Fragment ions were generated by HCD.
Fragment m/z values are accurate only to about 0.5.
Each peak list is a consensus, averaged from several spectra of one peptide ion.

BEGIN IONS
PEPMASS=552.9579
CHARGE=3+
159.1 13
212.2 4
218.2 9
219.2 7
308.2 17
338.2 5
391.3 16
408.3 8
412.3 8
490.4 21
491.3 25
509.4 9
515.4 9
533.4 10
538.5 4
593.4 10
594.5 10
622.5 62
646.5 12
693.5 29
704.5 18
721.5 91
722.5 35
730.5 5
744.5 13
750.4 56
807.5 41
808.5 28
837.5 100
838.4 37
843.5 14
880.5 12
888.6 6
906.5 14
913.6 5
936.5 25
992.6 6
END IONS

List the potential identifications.
KWPPLVVSGSDDGTAK
Confidence in the match: secure, 99%

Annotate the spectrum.
W immonium	159.1
y2	218.2
y7-H2O^2	338.2
b3	412.3
y5	491.3
b4	509.4
b5	622.5
y7	693.5
b6-NH3	704.5
b6	721.5
b6 13C	722.5
y8	750.4
y9	837.5
y9 13C	838.4
y10	936.5

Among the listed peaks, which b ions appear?
b3, b4, b5 and b6.

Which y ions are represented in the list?
y2, y5, y7, y8, y9 and y10.

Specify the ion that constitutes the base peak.
Ion y9 is the peak at m/z 837.5: the last 9 residues (SGSDDGTAK), charge 1+.

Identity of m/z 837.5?
m/z 837.5, ion y9, the last 9 residues (SGSDDGTAK), charge 1+.